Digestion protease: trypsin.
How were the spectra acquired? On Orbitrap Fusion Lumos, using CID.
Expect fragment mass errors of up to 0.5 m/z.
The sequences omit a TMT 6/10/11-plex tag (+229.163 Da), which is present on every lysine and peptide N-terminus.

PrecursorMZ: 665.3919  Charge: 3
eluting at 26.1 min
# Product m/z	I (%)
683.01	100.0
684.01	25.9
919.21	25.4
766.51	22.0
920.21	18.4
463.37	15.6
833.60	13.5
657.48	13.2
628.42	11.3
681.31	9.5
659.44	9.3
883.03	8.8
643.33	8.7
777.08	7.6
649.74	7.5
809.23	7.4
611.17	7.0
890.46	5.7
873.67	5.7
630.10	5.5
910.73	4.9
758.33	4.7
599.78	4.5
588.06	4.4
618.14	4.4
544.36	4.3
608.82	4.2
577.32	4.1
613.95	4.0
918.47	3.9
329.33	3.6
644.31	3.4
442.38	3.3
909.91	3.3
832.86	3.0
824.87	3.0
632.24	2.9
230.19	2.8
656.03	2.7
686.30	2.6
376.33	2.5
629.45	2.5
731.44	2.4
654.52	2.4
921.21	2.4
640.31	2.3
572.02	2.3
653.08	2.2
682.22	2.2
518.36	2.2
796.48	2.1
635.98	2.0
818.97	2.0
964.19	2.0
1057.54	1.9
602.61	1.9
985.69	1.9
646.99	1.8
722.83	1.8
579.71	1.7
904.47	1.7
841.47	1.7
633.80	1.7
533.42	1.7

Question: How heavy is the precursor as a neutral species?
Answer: Taking the proton mass 1.00728 off the m/z and then multiplying by 3 gives 1993.154 Da.

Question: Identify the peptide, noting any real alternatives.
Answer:
- VIADNVKDW(+31.99)SK (90%)

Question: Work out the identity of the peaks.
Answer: 376.33 (y1); 463.37 (y2); 681.31 (y3); 796.48 (y4); 577.32 (y5 2+); 777.08 (y9 2+); 833.60 (y10 2+); 329.33 (b1); 442.38 (b2); 628.42 (b4); 841.47 (b6); 657.48 (b8 2+); 766.51 (b9 2+); 659.44 (precursor-H2O 3+); 629.45 (b4 13C); 682.22 (y3 13C)

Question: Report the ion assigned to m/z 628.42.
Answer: m/z: 628.42 | Ion: b4 | Description: the first 4 residues (VIAD), charge 1+

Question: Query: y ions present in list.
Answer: y1, y2, y3, y4, y5, y9 and y10.